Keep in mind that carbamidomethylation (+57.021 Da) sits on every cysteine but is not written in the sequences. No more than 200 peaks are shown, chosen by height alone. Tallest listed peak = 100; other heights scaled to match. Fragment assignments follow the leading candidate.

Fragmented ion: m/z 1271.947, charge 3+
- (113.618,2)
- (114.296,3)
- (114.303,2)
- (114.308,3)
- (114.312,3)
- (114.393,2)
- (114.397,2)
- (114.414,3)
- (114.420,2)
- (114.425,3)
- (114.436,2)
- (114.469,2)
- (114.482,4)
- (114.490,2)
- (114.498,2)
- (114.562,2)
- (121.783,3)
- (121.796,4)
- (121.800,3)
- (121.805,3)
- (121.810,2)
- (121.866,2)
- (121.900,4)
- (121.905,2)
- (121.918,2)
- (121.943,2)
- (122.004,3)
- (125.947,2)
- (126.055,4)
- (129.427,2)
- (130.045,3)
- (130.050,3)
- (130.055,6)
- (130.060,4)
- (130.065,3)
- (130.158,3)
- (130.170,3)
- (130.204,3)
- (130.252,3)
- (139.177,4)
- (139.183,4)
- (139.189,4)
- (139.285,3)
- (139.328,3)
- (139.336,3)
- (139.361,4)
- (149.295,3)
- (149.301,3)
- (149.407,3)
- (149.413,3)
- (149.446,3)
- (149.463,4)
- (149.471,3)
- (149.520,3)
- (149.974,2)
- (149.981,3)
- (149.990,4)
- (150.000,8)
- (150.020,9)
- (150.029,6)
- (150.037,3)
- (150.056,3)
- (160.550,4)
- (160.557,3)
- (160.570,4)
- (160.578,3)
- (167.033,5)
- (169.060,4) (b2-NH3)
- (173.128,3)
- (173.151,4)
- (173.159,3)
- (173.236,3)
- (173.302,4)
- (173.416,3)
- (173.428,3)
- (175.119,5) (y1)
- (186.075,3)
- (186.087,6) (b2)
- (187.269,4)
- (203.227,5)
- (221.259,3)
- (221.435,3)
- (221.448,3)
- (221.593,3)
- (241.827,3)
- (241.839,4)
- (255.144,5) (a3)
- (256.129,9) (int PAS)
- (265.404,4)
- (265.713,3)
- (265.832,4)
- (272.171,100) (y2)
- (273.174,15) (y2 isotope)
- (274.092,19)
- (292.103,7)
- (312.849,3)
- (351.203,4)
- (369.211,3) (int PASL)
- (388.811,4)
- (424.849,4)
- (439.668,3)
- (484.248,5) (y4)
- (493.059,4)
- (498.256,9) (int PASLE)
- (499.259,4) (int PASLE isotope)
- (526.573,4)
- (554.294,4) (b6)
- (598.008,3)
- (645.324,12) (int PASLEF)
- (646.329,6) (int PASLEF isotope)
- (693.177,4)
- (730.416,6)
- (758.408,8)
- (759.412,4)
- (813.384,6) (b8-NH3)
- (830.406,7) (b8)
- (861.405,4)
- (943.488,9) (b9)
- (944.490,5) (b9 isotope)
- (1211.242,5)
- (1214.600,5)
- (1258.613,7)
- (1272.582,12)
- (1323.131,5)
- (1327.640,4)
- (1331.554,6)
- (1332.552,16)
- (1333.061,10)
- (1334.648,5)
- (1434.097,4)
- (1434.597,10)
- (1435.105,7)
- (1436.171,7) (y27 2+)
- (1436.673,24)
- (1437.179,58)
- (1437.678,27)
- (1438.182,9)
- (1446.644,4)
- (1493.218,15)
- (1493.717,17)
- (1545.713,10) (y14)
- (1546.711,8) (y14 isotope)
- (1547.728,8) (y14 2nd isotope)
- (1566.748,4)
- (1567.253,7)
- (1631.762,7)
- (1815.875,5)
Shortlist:
#1 GQPASLEFLPMESPTAVNGVKDPDQAASYTVEPDPR: tentative

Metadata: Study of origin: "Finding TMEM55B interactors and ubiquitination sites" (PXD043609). The origin of the sample is Homo sapiens. Sample conditions: strain: U2OS; material: cells; genotype: overexpression of TMEM55B-GFP; extract: GFP immunoprecipitation, gel bands. The peptides come from proteins digested with trypsin. Peptides were fragmented with HCD and the spectra were recorded on Orbitrap Fusion Lumos.